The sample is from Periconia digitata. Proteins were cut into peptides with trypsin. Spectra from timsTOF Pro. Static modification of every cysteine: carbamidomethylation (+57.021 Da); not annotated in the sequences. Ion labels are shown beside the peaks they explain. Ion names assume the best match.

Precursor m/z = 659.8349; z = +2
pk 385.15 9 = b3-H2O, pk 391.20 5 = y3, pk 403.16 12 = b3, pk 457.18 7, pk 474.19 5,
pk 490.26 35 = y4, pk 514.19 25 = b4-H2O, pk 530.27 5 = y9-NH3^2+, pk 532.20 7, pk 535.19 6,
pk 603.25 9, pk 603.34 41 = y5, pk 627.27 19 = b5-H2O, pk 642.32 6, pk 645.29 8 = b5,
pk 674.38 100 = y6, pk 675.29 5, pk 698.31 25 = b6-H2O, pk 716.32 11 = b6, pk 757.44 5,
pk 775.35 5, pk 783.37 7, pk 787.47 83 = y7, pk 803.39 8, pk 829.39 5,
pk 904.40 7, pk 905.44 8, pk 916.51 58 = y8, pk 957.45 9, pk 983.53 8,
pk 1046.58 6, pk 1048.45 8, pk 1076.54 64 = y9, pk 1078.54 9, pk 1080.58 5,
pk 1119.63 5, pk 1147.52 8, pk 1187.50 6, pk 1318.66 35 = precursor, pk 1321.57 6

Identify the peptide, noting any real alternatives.
ELCELAIVSER
Confidence: confident

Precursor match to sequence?
m/z calculated: 659.8372. Resulting error: -3.5 ppm.